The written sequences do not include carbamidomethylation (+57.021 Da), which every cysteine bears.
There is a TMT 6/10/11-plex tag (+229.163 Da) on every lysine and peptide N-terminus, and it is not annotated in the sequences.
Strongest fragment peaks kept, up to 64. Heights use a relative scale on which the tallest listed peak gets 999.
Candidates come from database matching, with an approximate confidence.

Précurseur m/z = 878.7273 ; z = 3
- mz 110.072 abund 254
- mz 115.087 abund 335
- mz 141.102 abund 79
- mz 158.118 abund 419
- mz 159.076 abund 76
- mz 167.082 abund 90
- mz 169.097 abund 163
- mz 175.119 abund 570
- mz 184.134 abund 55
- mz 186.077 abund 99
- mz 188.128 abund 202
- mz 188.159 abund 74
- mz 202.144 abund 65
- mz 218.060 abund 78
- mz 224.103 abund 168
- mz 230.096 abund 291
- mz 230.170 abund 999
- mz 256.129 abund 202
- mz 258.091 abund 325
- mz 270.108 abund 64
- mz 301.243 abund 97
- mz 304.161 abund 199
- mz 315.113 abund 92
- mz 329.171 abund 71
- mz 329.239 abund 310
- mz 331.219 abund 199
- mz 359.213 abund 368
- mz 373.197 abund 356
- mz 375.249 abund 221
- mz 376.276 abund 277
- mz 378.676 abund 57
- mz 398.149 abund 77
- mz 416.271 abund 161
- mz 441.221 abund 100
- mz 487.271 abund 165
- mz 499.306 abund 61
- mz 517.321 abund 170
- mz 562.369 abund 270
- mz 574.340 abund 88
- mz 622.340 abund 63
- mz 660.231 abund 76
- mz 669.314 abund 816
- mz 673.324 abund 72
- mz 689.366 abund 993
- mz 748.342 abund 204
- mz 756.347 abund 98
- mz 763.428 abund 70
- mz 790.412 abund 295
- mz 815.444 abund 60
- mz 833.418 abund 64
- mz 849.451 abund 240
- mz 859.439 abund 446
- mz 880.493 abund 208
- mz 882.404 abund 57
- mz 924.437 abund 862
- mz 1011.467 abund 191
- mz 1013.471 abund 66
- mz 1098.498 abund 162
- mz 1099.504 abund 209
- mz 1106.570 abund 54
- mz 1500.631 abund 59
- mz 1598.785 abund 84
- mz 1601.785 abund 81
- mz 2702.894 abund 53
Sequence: VSTGDTSPCGTEDSSPASPMHER [0.99]
Mods: only the fixed ones; Mass error: +2.4 ppm; Explained intensity: 64%; Order not shown by the fragments: S7-C9, G10-D13, P16-A17, P19-M20
Fragment ions: 230.170 cleaved tag; 689.366 b(5); 924.437 y(8); 669.314 y(5); 175.119 y(1); 859.439 b(7)-H2O; 258.091 int. PC; 329.239 b(1); 790.412 b(6); 230.096 int. PC-CO; 110.072 imm(H); 1099.504 y(10) 13C; 256.129 int. SPA; 304.161 y(2); 1011.467 y(9); 517.321 b(3); 169.097 int. PA; 1098.498 y(10); 416.271 b(2); 441.221 y(3); 756.347 y(6); 301.243 a(1); 315.113 int. PCG; 574.340 b(4); 141.102 int. PA-CO; 218.060 int. CG; 398.149 int. MHE; 159.076 int. TG; 660.231 int. PCGTED; 499.306 b(3)-H2O; 1500.631 y(14); 378.676 y(6)++

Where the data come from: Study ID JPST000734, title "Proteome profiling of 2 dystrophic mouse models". Source organism: Mus musculus. Experimental condition: strain: C57BL/6 background; material: tibialis anterior muscle; health: mixed: healthy and Duchenne muscular dystrophy models; time: 16 weeks of age; multiplexed genotypes: wild type, mdx, mdx52 (3 mice each); fraction: IEF fraction 32. Digest: trypsin. Which instrument and fragmentation? Q Exactive and HCD.